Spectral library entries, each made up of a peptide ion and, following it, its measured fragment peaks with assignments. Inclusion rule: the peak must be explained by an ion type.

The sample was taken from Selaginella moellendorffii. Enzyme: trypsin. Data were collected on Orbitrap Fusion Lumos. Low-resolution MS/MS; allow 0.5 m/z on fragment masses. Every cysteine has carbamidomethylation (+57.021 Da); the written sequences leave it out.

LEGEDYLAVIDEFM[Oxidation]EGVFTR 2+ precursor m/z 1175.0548
855.6 198 y7
990.7 347 b9
1002.7 506 y8
1131.7 211 y9
1246.7 917 y10
1359.8 999 y11
1458.9 321 y12
1530.0 269 y13
1531.1 299 y13 13C
1642.0 300 b14
Certainty: near certain, 99%